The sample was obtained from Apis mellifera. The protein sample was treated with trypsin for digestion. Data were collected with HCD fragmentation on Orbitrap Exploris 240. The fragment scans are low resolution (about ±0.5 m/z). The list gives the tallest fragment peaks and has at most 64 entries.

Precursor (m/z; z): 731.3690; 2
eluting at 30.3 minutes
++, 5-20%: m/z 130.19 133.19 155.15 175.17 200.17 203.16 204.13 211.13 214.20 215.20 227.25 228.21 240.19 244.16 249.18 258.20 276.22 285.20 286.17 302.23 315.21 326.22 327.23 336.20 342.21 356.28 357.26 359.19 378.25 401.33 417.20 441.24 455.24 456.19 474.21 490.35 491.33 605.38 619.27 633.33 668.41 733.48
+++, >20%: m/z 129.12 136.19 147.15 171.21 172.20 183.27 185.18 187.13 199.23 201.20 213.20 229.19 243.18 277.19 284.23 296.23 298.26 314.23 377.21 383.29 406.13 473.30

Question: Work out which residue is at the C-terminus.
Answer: K (lysine).

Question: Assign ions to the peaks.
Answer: 129.12 -> y1-H2O, 147.15 -> y1, 171.21 -> a2, 199.23 -> b2, 276.22 -> y2, 296.23 -> b3-H2O, 314.23 -> b3, 377.21 -> y3, 383.29 -> b4-H2O, 401.33 -> b4, 490.35 -> y4, 605.38 -> y5

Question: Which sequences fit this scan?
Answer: VVDSVDIEDITEK (99%)

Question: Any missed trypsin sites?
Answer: Zero missed sites.

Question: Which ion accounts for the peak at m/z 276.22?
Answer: Ion y2 is the peak at m/z 276.22: the last 2 residues (EK), charge 1+.